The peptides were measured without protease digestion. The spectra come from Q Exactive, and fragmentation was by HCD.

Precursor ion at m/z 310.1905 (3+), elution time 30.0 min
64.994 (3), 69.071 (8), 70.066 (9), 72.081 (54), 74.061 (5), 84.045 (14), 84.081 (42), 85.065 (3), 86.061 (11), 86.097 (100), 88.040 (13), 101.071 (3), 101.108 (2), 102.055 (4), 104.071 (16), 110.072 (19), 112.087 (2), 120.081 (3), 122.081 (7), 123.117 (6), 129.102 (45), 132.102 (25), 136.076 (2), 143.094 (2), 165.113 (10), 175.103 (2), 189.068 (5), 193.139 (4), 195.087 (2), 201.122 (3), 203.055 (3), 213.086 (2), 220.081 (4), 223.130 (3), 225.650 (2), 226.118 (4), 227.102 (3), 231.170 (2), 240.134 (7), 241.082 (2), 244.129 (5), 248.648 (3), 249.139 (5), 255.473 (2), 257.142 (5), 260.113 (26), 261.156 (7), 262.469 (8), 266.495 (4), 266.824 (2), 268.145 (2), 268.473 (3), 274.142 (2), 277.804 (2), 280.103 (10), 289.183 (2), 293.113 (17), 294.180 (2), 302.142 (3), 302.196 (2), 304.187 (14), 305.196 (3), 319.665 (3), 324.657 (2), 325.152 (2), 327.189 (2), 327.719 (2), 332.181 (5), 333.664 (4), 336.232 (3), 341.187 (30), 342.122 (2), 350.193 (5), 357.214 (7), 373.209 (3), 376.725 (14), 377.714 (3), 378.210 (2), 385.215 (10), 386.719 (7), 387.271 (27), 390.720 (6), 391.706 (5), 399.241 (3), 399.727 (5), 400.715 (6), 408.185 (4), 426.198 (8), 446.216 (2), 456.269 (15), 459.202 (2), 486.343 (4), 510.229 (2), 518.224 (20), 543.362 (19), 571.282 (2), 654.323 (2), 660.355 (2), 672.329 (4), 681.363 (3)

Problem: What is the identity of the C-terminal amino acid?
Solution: It is leucine or isoleucine (L/I).

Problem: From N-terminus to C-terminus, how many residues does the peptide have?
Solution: It has 8 residues.

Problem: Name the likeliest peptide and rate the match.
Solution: QEKGVRVL 99%

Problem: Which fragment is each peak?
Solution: 72.081 -> Imm-V, 84.045 -> Imm-E-H2O, 84.081 -> Imm-K-NH3, 86.097 -> Imm-L/I, 101.071 -> a(1), 101.108 -> Imm-K, 102.055 -> Imm-E, 112.087 -> Imm-R-NH3, 132.102 -> y(1), 231.170 -> y(2), 241.082 -> b(2)-NH3, 304.187 -> parent-H2O+++, 327.719 -> y(6)-NH3++, 336.232 -> y(6)++, 341.187 -> b(6)-NH3++, 387.271 -> y(3), 390.720 -> b(7)-NH3++, 426.198 -> b(4)-NH3, 486.343 -> y(4), 543.362 -> y(5), 681.363 -> b(6)-NH3

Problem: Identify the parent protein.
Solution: Actin-related protein 2 (ACTR2, P61160), residues 379 to 386.

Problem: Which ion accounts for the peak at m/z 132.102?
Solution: Peak at m/z 132.102, assigned y(1): the last residue (L), charge 1+.